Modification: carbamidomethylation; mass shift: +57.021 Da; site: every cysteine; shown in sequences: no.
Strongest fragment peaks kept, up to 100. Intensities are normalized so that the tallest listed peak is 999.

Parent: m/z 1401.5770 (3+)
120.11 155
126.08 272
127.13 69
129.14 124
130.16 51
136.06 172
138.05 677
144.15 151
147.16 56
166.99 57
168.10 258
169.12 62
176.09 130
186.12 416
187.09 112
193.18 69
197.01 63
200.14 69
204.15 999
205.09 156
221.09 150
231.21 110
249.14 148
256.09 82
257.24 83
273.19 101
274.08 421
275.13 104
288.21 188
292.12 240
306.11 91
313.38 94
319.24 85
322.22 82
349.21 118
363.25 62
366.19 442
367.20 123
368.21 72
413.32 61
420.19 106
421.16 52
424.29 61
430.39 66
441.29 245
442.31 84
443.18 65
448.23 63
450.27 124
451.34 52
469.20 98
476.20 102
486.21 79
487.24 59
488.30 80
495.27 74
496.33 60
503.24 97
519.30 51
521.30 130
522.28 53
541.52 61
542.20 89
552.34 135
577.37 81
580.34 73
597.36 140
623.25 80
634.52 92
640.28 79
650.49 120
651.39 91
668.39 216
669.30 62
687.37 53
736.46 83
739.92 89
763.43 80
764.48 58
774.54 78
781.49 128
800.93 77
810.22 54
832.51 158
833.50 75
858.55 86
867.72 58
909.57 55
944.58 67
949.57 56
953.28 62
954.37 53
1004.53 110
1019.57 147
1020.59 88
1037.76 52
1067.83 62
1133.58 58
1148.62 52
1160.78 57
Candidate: FTGYQAIQQQSSSETEGEGGNTADAS(ph)SEEEGDRVEEDGK, probability 60%; FTGYQAIQQQSSSETEGEGGNTADASS(ph)EEEGDRVEEDGK, probability 30%; FTGYQAIQQQSSSETEGEGGNT(ph)ADASSEEEGDRVEEDGK, probability 5%
The site of the modification is ambiguous.
Species: Homo sapiens
Fragment ions, taking the likeliest candidate:
mz,ion
204.15,y2
186.12,y2-H2O
441.29,a4
668.39,b6
288.21,b3-H2O
136.06,immonium Y
832.51,y7
120.11,immonium F
249.14,b2
1019.57,b9-H2O
597.36,b5
781.49,b7
129.14,y1-H2O
231.21,b2-H2O
1004.53,y9
469.20,b4
306.11,b3
739.92,y13^2
319.24,y3
577.37,y5
763.43,b7-H2O
774.54,y14-H3PO4^2
833.50,y7 iso1
580.34,b5-NH3
448.23,y4
669.30,b6 iso1
1133.58,y10
1160.78,y23-H3PO4^2
147.16,y1
909.57,b8
1148.62,b10-NH3

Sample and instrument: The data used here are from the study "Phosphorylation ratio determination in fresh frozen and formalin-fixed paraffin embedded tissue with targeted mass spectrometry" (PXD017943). Source organism: Homo sapiens. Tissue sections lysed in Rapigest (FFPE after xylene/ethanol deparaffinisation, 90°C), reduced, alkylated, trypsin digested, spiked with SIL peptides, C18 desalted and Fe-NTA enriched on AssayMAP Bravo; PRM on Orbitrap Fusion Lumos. Experimental condition: material: fresh frozen brain tissue; clinical group: normal brain. Analysis was carried out on Orbitrap Fusion Lumos. Fragment masses are of low resolution, good to about 0.5 m/z.